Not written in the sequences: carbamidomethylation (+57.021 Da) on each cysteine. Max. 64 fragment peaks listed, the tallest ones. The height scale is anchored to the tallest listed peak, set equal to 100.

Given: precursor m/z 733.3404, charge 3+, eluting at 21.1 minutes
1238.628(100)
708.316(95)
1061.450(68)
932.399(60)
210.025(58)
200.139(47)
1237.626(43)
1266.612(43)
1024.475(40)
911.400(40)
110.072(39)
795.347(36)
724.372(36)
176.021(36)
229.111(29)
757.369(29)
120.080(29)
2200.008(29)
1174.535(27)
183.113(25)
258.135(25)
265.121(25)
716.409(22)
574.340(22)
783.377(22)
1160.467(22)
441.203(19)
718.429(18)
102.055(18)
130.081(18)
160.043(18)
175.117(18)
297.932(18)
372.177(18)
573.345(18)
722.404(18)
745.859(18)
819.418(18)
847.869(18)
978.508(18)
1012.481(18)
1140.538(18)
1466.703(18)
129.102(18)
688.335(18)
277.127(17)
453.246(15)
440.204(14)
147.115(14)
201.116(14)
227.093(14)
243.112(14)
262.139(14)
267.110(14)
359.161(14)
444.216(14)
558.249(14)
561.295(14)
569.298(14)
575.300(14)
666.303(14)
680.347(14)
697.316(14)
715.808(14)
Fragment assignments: 175.117 (y1) | 708.316 (y5) | 795.347 (y6) | 932.399 (y7) | 1061.450 (y8) | 1174.535 (y9) | 911.400 (b7) | 1024.475 (b8) | 569.298 (b9++) | 1266.612 (b10) | 745.859 (b12++) | 102.055 (E immonium) | 110.072 (H immonium) | 120.080 (F immonium)
Putative peptide: YRNEYGQLLEHSPFCER [90%]
Monoisotopic mass: 2197.0011 Da; Intensity explained: 33%; Residues the ladder does not order: Y1-Q7, P13-E16

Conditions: The sample was obtained from Bacillus thuringiensis. Enzyme: trypsin. Mass spectrometer used: TripleTOF 6600.